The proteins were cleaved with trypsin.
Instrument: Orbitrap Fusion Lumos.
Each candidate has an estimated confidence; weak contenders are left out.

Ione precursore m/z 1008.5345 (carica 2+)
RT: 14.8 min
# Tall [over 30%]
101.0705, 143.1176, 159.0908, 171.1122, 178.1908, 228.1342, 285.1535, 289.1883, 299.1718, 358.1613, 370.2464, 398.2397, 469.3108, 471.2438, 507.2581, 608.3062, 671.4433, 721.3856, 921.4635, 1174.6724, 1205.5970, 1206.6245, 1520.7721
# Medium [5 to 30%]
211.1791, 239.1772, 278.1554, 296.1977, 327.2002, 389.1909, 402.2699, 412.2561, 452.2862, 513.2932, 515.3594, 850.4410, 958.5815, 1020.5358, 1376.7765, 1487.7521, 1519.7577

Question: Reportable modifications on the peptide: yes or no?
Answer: Nope.

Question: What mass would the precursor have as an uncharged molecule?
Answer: 2015.054 Da, i.e. (m/z − 1.00728) × 2.

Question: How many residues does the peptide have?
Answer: 19 residues.

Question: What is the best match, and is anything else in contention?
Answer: GLGGLVWQGQVAELTTQMK (secure, 99%)

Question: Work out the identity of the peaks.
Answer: 278.1554 = y2, 507.2581 = y4, 608.3062 = y5, 721.3856 = y6, 850.4410 = y7, 921.4635 = y8, 1020.5358 = y9, 1205.5970 = y11, 1519.7577 = y13, 171.1122 = b2, 228.1342 = b3, 285.1535 = b4, 398.2397 = b5, 389.1909 = y3-NH3, 143.1176 = a2, 370.2464 = a5, 299.1718 = int. QVA, 327.2002 = int. GGLV, 101.0705 = immonium Q, 159.0908 = immonium W, 1520.7721 = y13 M+1

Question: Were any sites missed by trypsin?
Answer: No missed sites.